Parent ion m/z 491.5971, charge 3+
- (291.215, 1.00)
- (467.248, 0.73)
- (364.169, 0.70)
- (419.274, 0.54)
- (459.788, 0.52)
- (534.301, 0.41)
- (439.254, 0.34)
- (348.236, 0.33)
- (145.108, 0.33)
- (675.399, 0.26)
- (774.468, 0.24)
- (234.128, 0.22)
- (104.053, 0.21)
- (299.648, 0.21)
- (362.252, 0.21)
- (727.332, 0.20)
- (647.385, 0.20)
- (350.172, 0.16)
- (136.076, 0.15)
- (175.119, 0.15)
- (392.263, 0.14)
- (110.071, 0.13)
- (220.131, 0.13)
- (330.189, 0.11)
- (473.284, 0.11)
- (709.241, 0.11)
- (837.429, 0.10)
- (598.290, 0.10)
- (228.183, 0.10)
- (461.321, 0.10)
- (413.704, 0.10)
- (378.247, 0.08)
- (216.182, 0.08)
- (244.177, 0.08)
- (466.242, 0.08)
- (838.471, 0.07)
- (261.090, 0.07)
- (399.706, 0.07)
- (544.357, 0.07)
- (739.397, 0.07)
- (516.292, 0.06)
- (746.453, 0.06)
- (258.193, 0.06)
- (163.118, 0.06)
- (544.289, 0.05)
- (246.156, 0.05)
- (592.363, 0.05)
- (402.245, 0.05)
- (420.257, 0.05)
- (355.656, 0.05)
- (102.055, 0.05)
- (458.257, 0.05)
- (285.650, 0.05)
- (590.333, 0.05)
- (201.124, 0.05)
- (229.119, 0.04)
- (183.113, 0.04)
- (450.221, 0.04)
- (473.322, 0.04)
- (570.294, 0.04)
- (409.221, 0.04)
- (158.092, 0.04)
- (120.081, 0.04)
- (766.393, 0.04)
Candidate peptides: {"[iTRAQ4plex]-ANHMEVLDAGK[iTRAQ4plex]": "99%"}
Modified residues: an iTRAQ 4-plex tag on the N-terminus and an iTRAQ 4-plex tag on K11 | Precursor error: -0.1 ppm | Protein match: Purine nucleoside phosphorylase (Pnp, P23492) | Order taken from the database: A1-N2
Annotated peaks: 102.06: E immonium; 104.05: M immonium; 110.07: H immonium; 145.11: whole tag; 201.12: int EV-CO; 229.12: int EV; 234.13: b3++; 261.09: int ME; 291.22: y1; 299.65: b4++; 330.19: b2; 348.24: y2; 355.66: b5-NH3++; 364.17: b5++; 402.25: y3-NH3; 413.70: b6++; 419.27: y3; 439.25: a3; 450.22: b3-NH3; 467.25: b3; 516.29: y4-H2O; 534.30: y4; 570.29: a4; 598.29: b4; 647.39: y5; 727.33: b5; 746.45: y6

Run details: The analysed material came from Mus musculus. Sample details: material: sperm; itraq mix: Cmtm4 knockout and wild type. The proteins had been digested by trypsin. Instrument used: Q Exactive.